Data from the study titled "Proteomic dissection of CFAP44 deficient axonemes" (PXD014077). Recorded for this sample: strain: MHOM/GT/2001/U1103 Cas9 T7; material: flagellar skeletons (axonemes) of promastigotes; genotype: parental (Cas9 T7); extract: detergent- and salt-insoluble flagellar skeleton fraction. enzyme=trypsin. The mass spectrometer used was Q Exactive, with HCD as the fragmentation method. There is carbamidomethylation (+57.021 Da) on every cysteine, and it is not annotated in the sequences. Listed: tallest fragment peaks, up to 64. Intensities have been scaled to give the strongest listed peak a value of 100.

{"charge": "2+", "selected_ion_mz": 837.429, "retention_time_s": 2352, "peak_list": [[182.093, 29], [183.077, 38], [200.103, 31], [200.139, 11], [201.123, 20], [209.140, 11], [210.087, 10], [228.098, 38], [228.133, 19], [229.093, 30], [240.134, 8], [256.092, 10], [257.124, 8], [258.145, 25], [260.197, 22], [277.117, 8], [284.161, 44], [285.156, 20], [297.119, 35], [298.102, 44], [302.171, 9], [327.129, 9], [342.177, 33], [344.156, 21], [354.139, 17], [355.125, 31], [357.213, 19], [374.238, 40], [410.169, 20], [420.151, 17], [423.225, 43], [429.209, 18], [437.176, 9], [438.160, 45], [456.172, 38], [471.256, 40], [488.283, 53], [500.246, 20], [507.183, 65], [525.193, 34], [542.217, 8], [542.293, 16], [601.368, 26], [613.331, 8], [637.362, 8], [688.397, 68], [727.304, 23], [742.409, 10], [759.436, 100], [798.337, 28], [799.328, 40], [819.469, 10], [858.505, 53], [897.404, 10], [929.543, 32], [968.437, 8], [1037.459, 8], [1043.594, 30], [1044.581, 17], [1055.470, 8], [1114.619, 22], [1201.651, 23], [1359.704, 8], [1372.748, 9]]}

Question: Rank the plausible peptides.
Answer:
1. QADGTSANAVASLNNIK (high, 99%)

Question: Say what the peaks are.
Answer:
mz,ion
260.197,y2 +IK
374.238,y3 +N
488.283,y4 +N
601.368,y5 +L
688.397,y6 +S
759.436,y7 +A
858.505,y8 +V
929.543,y9 +A
1043.594,y10 +N
1114.619,y11 +A
1201.651,y12 +S
200.103,b2 +QA
357.213,y3-NH3
471.256,y4-NH3
742.409,y7-NH3
182.093,b2-H2O
183.077,b2-NH3
297.119,b3-H2O
298.102,b3-NH3
354.139,b4-H2O
355.125,b4-NH3
456.172,b5-NH3
542.217,b6-H2O
727.304,b8-H2O
798.337,b9-H2O
799.328,b9-NH3
897.404,b10-H2O
968.437,b11-H2O
1055.470,b12-H2O
200.139,LN-CO internal
201.123,SL internal
228.133,LN internal
229.093,NN internal
240.134,VAS-H2O internal
257.124,ANA internal
258.145,VAS internal
285.156,NAV internal
342.177,LNN internal
344.156,SANA internal
429.209,SLNN internal

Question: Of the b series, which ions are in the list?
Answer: b2.

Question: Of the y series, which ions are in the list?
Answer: y2, y3, y4, y5, y6, y7, y8, y9, y10, y11 and y12.